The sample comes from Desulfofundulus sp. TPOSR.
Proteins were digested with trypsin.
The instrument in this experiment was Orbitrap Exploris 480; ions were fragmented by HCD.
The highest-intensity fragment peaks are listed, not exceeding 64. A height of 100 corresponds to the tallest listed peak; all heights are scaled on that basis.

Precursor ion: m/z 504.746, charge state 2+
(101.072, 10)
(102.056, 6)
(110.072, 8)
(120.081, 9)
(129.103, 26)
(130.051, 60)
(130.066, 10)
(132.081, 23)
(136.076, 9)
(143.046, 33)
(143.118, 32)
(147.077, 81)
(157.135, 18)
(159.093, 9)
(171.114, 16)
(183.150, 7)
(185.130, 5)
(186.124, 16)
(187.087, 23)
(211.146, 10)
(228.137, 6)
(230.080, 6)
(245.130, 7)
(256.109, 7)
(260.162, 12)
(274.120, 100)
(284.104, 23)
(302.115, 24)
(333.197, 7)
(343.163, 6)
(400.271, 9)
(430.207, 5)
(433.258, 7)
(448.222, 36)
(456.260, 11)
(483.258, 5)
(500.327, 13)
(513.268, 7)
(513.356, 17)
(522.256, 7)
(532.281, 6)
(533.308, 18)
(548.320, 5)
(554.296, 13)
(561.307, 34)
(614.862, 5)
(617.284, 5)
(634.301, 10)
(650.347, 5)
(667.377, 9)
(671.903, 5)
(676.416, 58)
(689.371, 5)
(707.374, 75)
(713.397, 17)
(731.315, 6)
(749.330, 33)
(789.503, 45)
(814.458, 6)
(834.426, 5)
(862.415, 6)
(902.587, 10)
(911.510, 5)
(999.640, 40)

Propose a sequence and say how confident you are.
1. DWGKFDIQ	near certain, 99%

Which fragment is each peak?
- y1, 147.077
- y2, 260.162
- y4, 522.256
- y6, 707.374
- b2, 302.115
- b5, 634.301
- b6, 749.330
- b7, 862.415
- y1-NH3, 130.051
- y6-H2O, 689.371
- b2-H2O, 284.104
- b6-H2O, 731.315
- a2, 274.120
- internal GK, 186.124
- internal GKF, 333.197
- internal GKFD, 448.222
- immonium Q, 101.072
- immonium F, 120.081
- immonium W, 159.093

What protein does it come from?
Dissimilatory-type sulfite reductase subunit alpha (dsrA, A0A6N7IRH1, Desulfofundulus thermobenzoicus), residues 305 to 312.

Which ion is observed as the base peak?
You are looking at a2 at m/z 274.120, which corresponds to the first 2 residues (DW), charge 1+, minus CO.